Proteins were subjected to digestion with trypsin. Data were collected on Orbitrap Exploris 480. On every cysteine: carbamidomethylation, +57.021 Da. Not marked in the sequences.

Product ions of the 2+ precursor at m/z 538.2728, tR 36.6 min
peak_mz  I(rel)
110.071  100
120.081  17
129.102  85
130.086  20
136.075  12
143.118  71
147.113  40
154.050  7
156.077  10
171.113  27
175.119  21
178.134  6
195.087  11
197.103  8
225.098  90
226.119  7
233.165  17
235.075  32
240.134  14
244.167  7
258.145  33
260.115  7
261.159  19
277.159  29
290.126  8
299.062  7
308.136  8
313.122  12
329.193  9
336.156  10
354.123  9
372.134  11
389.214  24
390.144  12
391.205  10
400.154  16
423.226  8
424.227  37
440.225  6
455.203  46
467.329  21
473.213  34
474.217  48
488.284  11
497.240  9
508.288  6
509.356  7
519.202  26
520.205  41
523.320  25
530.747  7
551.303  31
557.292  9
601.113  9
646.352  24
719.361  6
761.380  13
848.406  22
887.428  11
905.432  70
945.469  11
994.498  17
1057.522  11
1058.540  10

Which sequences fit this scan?
GLGSDGTVGANK
Estimated confidence: near certain

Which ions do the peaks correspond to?
m/z 147.11: y1
m/z 261.16: y2
m/z 389.21: y4
m/z 488.28: y5
m/z 646.35: y7
m/z 761.38: y8
m/z 848.41: y9
m/z 905.43: y10
m/z 171.11: b2
m/z 129.10: y1-H2O
m/z 130.09: y1-NH3
m/z 887.43: y10-H2O
m/z 143.12: a2
m/z 240.13: internal LGS-H2O
m/z 258.15: internal LGS

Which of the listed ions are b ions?
b2.

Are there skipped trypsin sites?
Zero missed sites.